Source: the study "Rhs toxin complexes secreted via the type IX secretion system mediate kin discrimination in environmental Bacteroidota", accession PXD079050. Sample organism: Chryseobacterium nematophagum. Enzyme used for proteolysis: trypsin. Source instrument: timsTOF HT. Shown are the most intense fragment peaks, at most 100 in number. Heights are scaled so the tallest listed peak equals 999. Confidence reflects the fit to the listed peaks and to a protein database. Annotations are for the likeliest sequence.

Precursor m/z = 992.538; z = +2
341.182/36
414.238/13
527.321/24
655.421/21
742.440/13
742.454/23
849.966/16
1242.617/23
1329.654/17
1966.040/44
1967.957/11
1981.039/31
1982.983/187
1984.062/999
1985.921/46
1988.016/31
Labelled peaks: y10 1242.617; y11 +S 1329.654; y14++ +KLK 849.966; b4 414.238; b5 +L 527.321; b6 +K 655.421; b7 +S 742.440; prec 1984.062
Shortlist:
#1 IGDKLKSPIMYTSFVER (90%)
PTMs: none | Theoretical neutral mass: 1983.0499 Da | Matched intensity: 73% | Cleavages seen: 5 of 16 | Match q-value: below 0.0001 | Measured neutral mass: 1983.061 Da | Residues whose order the peaks leave open: I1-D3, P8-R17